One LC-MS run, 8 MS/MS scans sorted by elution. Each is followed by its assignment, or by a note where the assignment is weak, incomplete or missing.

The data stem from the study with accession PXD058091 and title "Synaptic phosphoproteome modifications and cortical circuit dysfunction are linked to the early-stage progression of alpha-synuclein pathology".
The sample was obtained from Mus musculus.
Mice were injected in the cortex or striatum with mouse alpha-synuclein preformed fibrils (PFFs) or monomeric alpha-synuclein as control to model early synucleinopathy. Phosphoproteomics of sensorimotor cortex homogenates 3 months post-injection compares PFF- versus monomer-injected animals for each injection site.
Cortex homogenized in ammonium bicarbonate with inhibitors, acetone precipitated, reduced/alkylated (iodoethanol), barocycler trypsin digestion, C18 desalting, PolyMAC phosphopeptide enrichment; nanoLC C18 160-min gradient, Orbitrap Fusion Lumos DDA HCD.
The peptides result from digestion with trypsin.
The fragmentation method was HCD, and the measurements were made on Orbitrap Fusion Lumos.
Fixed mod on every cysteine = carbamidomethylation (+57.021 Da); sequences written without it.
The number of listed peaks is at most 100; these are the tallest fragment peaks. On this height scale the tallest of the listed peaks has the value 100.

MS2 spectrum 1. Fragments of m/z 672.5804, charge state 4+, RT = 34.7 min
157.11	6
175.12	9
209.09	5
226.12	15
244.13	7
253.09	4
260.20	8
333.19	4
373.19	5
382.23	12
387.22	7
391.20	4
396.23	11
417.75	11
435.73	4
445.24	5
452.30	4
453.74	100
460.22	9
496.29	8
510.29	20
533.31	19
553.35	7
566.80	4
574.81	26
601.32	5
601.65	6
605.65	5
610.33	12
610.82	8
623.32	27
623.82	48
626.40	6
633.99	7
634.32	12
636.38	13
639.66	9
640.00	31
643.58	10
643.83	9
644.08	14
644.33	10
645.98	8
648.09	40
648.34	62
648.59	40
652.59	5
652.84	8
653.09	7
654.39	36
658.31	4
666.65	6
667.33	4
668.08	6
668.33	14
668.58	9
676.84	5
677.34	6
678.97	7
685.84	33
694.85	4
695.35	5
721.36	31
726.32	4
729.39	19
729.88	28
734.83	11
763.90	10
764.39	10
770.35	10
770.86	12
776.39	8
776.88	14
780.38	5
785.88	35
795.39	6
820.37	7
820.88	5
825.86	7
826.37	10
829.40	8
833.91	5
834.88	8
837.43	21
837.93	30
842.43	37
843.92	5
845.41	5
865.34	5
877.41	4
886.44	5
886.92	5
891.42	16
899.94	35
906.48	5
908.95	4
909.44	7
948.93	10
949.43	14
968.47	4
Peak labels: 175.12 (y1) | 333.19 (y3) | 533.31 (y5) | 648.34 (y6) | 776.39 (y7) | 734.83 (y13²⁺) | 770.35 (y14²⁺) | 834.88 (y15²⁺) | 891.42 (y16²⁺) | 948.93 (y17²⁺) | 452.30 (b4) | 553.35 (b5) | 654.39 (b6) | 396.23 (b7²⁺) | 906.48 (b8) | 453.74 (b8²⁺) | 510.29 (b9²⁺) | 574.81 (b10²⁺) | 610.33 (b11²⁺) | 157.11 (y1-H2O) | 845.41 (y8-H3PO4) | 685.84 (y13-H3PO4²⁺) | 726.32 (y13-NH3²⁺) | 721.36 (y14-H3PO4²⁺) | 785.88 (y15-H3PO4²⁺) | 825.86 (y15-H2O²⁺) | 826.37 (y15-NH3²⁺) | 842.43 (y16-H3PO4²⁺) | 899.94 (y17-H3PO4²⁺) | 968.47 (y18-H3PO4²⁺) | 636.38 (b6-H2O) | 387.22 (b7-H2O²⁺) | 445.24 (b8-NH3²⁺) | 601.32 (b11-H2O²⁺) | 626.40 (a6) | 648.09 (precursor-H3PO4⁴⁺) | 668.08 (precursor-H2O⁴⁺) | 668.33 (precursor-NH3⁴⁺) | 253.09 (int. HD) | 668.58 (precursor-NH3⁴⁺ iso1) | 770.86 (y14²⁺ iso1) | 949.43 (y17²⁺ iso1)
Peptide: RPVVTTHDLEAPSRANS(ph)QDSLASR
Chance of being right: 80%
Runners-up: RPVVTTHDLEAPS(ph)RANSQDSLASR [20%]
Localization is not certain.

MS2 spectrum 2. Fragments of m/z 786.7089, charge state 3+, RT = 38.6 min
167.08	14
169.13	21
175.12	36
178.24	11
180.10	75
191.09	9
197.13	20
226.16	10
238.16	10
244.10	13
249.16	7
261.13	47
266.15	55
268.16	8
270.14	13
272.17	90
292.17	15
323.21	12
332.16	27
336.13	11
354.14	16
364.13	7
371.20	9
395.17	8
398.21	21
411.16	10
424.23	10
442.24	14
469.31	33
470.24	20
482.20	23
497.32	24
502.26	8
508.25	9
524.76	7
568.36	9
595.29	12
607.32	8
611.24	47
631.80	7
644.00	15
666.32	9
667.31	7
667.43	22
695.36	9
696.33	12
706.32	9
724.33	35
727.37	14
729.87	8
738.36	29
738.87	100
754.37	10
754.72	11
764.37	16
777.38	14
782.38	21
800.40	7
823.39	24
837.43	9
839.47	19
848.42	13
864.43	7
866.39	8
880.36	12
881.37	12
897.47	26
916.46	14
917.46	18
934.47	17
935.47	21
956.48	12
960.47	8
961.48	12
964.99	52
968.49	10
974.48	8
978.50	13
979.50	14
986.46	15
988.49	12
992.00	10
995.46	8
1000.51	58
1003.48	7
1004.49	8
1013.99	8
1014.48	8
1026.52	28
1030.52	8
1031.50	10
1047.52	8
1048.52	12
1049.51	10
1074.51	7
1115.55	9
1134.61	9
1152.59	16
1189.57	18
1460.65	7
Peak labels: 175.12 (y1) | 497.32 (y4) | 249.16 (y4²⁺) | 568.36 (y5) | 667.43 (y6) | 839.47 (y8) | 1152.59 (y11) | 1013.99 (y18²⁺) | 1049.51 (y19²⁺) | 261.13 (b2) | 332.16 (b3) | 916.46 (y17-H3PO4²⁺) | 964.99 (y18-H3PO4²⁺) | 1000.51 (y19-H3PO4²⁺) | 197.13 (b2-CH4SO) | 268.16 (b3-CH4SO) | 508.25 (b5-H2O) | 266.15 (int. APP) | 323.21 (int. PPK)
Peptide: IM(ox)APPERDLS(ph)PSEGDVAPPKR
Chance of being right: 85%
Runners-up: none
Backbone bonds with an ion: 8 of 20
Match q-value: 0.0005

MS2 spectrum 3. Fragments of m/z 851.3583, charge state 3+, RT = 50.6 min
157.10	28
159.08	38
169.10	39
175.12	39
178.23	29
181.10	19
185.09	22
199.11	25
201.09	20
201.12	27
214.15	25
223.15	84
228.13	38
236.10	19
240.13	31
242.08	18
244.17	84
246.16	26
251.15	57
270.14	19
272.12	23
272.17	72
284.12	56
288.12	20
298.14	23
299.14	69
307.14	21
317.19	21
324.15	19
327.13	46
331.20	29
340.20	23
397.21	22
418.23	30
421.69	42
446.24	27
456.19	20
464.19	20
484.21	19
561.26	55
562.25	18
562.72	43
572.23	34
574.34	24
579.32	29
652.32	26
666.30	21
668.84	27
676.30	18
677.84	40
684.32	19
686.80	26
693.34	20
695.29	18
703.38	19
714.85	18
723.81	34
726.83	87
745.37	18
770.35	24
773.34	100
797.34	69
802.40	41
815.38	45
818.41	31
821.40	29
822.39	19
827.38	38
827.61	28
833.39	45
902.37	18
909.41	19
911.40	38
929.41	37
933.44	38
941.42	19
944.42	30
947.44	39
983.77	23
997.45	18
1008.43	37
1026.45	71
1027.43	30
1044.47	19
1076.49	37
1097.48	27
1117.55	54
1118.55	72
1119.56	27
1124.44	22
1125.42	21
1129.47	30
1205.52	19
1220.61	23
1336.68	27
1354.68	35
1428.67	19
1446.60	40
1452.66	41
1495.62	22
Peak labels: 175.12 (y1) | 246.16 (y2) | 561.26 (y5) | 676.30 (y6) | 773.34 (y7) | 1124.44 (y10) | 562.72 (y10²⁺) | 159.08 (b2) | 288.12 (b3) | 684.32 (b7) | 421.69 (y8-H3PO4²⁺) | 929.41 (y9-H3PO4) | 1026.45 (y10-H3PO4) | 1097.48 (y11-H3PO4) | 666.30 (b7-H2O) | 797.34 (b8-H2O)
Peptide: SAEPADLMGSPTAEAPSS(ph)PDGEEAR
Chance of being right: 90%
Runners-up: SAEPADLMGSPTAEAPS(ph)SPDGEEAR [5%]
Localization is not certain.
Backbone bonds with an ion: 9 of 24

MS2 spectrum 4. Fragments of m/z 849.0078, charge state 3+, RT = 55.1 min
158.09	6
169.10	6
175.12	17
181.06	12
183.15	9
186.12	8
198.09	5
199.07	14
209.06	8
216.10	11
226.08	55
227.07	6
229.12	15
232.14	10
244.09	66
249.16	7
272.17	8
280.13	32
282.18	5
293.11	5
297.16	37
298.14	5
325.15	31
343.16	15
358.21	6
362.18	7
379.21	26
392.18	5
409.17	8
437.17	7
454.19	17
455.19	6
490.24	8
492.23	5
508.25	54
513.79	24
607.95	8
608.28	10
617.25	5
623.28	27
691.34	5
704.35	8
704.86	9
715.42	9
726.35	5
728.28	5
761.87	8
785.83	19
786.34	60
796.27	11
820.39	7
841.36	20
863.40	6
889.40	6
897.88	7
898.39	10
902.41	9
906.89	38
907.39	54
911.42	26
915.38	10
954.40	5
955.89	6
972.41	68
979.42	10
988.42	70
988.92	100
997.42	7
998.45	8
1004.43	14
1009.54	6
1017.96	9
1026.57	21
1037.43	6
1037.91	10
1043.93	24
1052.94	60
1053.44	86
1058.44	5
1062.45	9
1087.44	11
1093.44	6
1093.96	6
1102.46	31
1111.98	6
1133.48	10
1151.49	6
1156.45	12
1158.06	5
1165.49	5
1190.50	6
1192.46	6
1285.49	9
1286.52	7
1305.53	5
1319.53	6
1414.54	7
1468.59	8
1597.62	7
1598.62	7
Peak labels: 175.12 (y1) | 232.14 (y2) | 379.21 (y3) | 508.25 (y4) | 623.28 (y5) | 786.34 (y6) | 915.38 (y7) | 972.41 (y8) | 1087.44 (y9) | 244.09 (b2) | 343.16 (b3) | 158.09 (y1-NH3) | 362.18 (y3-NH3) | 490.24 (y4-H2O) | 954.40 (y8-H2O) | 1156.45 (y10-H3PO4) | 1285.49 (y11-H3PO4) | 1414.54 (y12-H3PO4) | 785.83 (y13-H3PO4²⁺) | 906.89 (y15-H3PO4²⁺) | 988.42 (y16-H3PO4²⁺) | 1052.94 (y17-H3PO4²⁺) | 226.08 (b2-H2O) | 227.07 (b2-NH3) | 325.15 (b3-H2O) | 454.19 (b4-H2O) | 617.25 (b5-H2O) | 216.10 (a2) | 229.12 (int. VE) | 293.11 (int. EY) | 392.18 (int. VEY) | 907.39 (y15-H3PO4²⁺ iso1) | 988.92 (y16-H3PO4²⁺ iso1) | 1053.44 (y17-H3PO4²⁺ iso1)
Peptide: ENVEYIEREES(ph)DGEYDEFGR
Chance of being right: 99%
Runners-up: none
Backbone bonds with an ion: 11 of 19

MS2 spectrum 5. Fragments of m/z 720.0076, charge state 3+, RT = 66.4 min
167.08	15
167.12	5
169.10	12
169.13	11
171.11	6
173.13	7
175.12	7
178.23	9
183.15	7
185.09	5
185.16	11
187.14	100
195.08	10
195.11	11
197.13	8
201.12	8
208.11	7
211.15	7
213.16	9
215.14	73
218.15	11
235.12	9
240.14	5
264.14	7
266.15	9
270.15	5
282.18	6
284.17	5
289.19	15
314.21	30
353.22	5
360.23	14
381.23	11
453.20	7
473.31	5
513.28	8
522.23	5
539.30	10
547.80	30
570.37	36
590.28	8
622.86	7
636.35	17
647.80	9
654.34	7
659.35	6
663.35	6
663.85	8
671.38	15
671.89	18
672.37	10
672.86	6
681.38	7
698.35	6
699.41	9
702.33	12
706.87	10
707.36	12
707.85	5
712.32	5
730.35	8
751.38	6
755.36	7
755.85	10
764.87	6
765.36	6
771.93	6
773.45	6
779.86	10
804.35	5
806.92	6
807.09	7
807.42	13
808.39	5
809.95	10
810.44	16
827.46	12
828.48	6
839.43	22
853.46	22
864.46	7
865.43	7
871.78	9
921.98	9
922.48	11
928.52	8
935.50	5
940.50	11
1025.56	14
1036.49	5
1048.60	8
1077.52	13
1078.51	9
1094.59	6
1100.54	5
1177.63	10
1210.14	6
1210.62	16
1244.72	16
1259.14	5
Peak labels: 218.15 (y2) | 289.19 (y3) | 360.23 (y4) | 473.31 (y5) | 570.37 (y6) | 699.41 (y7) | 827.46 (y8) | 928.52 (y9) | 1025.56 (y10) | 513.28 (y10²⁺) | 215.14 (b2) | 314.21 (b3) | 201.12 (y2-NH3) | 810.44 (y8-NH3) | 1094.59 (y11-H3PO4) | 547.80 (y11-H3PO4²⁺) | 730.35 (y14-H3PO4²⁺) | 197.13 (b2-H2O) | 187.14 (a2) | 282.18 (int. PLA) | 353.22 (int. PLAA)
Peptide: TLVLSSS(ph)PTS(ph)PTQEPLAAAK
Chance of being right: 75%
Runners-up: TLVLSS(ph)SPTS(ph)PTQEPLAAAK [10%]; TLVLS(ph)SSPTS(ph)PTQEPLAAAK [5%]
Localization is not certain.

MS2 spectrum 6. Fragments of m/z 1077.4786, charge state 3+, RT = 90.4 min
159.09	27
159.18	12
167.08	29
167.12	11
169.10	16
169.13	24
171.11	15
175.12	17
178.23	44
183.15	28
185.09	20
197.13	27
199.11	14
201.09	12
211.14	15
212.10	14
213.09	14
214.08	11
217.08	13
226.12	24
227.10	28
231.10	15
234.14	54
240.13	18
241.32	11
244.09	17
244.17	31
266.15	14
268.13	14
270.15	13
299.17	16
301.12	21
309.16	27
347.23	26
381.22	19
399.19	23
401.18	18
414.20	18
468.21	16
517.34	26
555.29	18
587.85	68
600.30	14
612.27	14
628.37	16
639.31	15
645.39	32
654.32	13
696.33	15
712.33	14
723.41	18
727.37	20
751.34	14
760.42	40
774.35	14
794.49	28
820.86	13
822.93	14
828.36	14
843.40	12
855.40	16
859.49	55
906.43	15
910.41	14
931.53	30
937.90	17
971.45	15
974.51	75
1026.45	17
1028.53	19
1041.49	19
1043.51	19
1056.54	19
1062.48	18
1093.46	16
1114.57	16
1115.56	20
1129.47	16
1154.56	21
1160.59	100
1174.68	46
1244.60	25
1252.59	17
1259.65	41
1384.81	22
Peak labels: 234.14 (y2) | 347.23 (y3) | 517.34 (y5) | 645.39 (y6) | 760.42 (y7) | 859.49 (y8) | 974.51 (y9) | 1160.59 (y10) | 1259.65 (y11) | 628.37 (y6-NH3) | 214.08 (b3-H2O) | 299.17 (int. QGL) | 399.19 (int. PTAE) | 401.18 (int. VWD) | 414.20 (int. DQGL) | 159.09 (immonium W)
Peptide: SSGDGTEWDKDDLS(ph)PTAEVWDVDQGLISK
Chance of being right: 35%
Runners-up: S(ph)SGDGTEWDKDDLSPTAEVWDVDQGLISK [20%]; SSGDGT(ph)EWDKDDLSPTAEVWDVDQGLISK [15%]; SS(ph)GDGTEWDKDDLSPTAEVWDVDQGLISK [15%]
Localization is not certain.

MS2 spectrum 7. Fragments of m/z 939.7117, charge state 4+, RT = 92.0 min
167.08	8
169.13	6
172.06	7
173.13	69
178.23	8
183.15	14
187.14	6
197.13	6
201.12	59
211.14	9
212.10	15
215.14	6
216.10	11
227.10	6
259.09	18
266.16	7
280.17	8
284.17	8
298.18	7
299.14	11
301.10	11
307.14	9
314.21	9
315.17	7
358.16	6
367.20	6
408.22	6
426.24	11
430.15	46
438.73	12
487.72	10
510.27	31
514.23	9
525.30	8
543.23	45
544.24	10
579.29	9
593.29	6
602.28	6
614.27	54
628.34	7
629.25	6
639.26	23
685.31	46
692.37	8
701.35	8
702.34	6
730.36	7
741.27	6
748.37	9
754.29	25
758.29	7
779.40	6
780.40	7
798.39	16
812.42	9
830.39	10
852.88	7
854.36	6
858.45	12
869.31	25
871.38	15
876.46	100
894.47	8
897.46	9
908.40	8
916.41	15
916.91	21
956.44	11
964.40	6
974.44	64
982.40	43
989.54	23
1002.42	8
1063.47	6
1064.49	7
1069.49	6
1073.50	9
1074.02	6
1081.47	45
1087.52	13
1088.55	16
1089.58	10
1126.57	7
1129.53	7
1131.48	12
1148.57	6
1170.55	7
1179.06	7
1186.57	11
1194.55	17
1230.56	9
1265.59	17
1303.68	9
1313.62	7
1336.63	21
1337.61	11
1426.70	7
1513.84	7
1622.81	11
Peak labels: 284.17 (y2) | 510.27 (y4) | 974.44 (y8) | 487.72 (y8²⁺) | 1087.52 (y9) | 1186.57 (y10) | 201.12 (b2) | 314.21 (b3) | 525.30 (b5) | 266.16 (y2-H2O) | 579.29 (y5-H3PO4) | 692.37 (y6-H3PO4) | 779.40 (y7-H3PO4) | 876.46 (y8-H3PO4) | 956.44 (y8-H2O) | 438.73 (y8-H3PO4²⁺) | 989.54 (y9-H3PO4) | 1513.84 (y14-H3PO4) | 1064.49 (b19-NH3²⁺) | 173.13 (a2) | 280.17 (int. PLS-H2O) | 298.18 (int. PLS) | 299.14 (int. PNS) | 315.17 (int. SQV) | 358.16 (int. DEL) | 426.24 (int. QPLS) | 629.25 (int. PNSSQD)
Peptide: SLLPNSSQDELMEVEKSEQPLSQVLPSLS(ph)PEHK
Chance of being right: 90%
Runners-up: none
Backbone bonds with an ion: 8 of 32

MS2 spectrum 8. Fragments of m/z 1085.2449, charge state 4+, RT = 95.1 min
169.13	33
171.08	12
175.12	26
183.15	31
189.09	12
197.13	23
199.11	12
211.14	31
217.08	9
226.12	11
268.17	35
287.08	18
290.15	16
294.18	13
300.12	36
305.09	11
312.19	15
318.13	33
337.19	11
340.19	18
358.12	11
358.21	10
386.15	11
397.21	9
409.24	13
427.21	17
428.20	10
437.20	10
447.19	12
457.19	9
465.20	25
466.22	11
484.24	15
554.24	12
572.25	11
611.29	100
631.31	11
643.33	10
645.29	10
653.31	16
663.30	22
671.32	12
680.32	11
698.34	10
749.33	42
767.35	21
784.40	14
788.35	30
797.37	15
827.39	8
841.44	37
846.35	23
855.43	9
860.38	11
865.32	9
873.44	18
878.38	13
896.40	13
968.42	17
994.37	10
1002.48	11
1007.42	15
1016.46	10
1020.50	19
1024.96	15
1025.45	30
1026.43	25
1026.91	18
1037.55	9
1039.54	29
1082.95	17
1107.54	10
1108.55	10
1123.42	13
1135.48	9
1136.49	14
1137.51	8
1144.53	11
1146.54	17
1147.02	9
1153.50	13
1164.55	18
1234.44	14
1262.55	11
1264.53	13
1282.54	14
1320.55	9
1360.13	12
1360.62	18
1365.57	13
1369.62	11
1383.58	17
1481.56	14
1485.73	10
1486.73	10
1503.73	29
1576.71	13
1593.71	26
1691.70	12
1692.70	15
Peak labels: 175.12 (y1) | 290.15 (y2) | 427.21 (y3) | 611.29 (y5) | 865.32 (y7) | 994.37 (y8) | 1123.42 (y9) | 1481.56 (y12) | 1691.70 (y14) | 846.35 (y14²⁺) | 1026.43 (y18²⁺) | 1082.95 (y19²⁺) | 189.09 (b2) | 318.13 (b3) | 465.20 (b4) | 663.30 (b6) | 873.44 (b8) | 1020.50 (b9) | 1107.54 (b10) | 1164.55 (b11) | 1503.73 (b14) | 680.32 (y6-H3PO4) | 767.35 (y7-H3PO4) | 896.40 (y8-H3PO4) | 1025.45 (y9-H3PO4) | 1153.50 (y10-H3PO4) | 1234.44 (y10-NH3) | 1282.54 (y11-H3PO4) | 1383.58 (y12-H3PO4) | 1593.71 (y14-H3PO4) | 797.37 (y14-H3PO4²⁺) | 171.08 (b2-H2O) | 300.12 (b3-H2O) | 447.19 (b4-H2O) | 645.29 (b6-H2O) | 855.43 (b8-H2O) | 1002.48 (b9-H2O) | 1146.54 (b11-H2O) | 1485.73 (b14-H2O) | 437.20 (a4) | 169.13 (int. PV-CO) | 183.15 (int. PL-CO) | 197.13 (int. PV) | 199.11 (int. PT) | 211.14 (int. PL) | 217.08 (int. SE) | 268.17 (int. GPL) | 287.08 (int. CGS-H2O) | 294.18 (int. TPL-H2O) | 305.09 (int. CGS) | 312.19 (int. TPL) | 340.19 (int. PLE) | 358.21 (int. PLF) | 397.21 (int. GPLE) | 409.24 (int. PTPL) | 572.25 (int. PVACGS) | 698.34 (int. PLTEQE) | 1108.55 (b10 iso1) | 1486.73 (b14-H2O iso1) | 1692.70 (y14 iso1)
Peptide: TSEFPTPLFSGPLEPVACGSVISEGSPLTEQEESS(ph)PSHDR
Chance of being right: 95%
Runners-up: none
Backbone bonds with an ion: 20 of 39